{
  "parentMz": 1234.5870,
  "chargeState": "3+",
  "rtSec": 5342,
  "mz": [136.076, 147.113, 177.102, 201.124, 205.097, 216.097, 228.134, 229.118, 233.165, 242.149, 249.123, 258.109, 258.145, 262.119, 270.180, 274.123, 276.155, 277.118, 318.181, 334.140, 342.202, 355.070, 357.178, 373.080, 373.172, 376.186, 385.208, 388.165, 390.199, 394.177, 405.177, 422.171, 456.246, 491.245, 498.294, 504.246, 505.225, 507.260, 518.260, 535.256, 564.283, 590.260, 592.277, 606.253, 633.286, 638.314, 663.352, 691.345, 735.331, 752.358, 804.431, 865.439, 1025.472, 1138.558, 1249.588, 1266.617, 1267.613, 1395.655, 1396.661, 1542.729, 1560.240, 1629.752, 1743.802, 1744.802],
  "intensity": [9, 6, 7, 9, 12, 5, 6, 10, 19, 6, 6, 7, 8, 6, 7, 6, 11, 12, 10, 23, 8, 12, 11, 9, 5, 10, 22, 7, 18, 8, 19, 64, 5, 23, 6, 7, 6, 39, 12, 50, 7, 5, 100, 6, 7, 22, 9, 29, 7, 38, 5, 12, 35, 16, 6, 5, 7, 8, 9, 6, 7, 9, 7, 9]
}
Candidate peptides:
  (pyro)-QYFIGVLDIAGFEIFDFNSFEQLC(cam)INFTNEK | confident, 99%
PTMs: cyclisation to pyroglutamate on the N-terminus and carbamidomethylation on C24
Molecular formula: C174H245N37O51S
Calculated mass: 3700.7436 Da
Explained intensity: 90%
Backbone bonds with an ion: 19 of 30
Order taken from the database: Q1-F3, D8-F17
Peak assignments: {"immonium Y": 136.076, "y1": 147.113, "int GF-CO": 177.102, "int LD-CO": 201.124, "int GF": 205.097, "int TN": 216.097, "int IN": 228.134, "int LD": 229.118, "int QL": 242.149, "int FT": 249.123, "int EQ": 258.109, "y2-H2O": 258.145, "int FN": 262.119, "int IGV": 270.180, "int LC(cam)": 274.123, "y2": 276.155, "int FE": 277.118, "int FIG": 318.181, "int GFE": 334.140, "int LDI": 342.202, "int DIAG": 357.178, "y3-NH3": 373.172, "int IFD": 376.186, "int GVLD": 385.208, "int C(cam)IN": 388.165, "y3": 390.199, "a3": 394.177, "int FEQ": 405.177, "b3": 422.171, "y4": 491.245, "a4": 507.260, "int FEQL": 518.260, "b4": 535.256, "a5": 564.283, "b5": 592.277, "y5": 638.314, "a6": 663.352, "b6": 691.345, "y6-NH3": 735.331, "y6": 752.358, "b7": 804.431, "y7": 865.439, "y8": 1025.472, "y9": 1138.558, "y10-NH3": 1249.588, "y10": 1266.617, "y10 isotope": 1267.613, "y11": 1395.655, "y11 isotope": 1396.661, "y12": 1542.729, "y13": 1629.752, "y14": 1743.802, "y14 isotope": 1744.802}

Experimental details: Derived from Homo sapiens. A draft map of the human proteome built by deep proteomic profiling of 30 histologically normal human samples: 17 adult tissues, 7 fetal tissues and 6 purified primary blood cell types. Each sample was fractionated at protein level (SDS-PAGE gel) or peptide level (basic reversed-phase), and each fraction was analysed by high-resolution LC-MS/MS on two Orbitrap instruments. Experimental condition: clinical group: histologically normal; time: fetal; material: heart; extract: SDS-PAGE gel protein fractionation; method: gel fractionation, LTQ Orbitrap Velos; fraction: 08. The peptides come from proteins digested with trypsin. These are HCD spectra.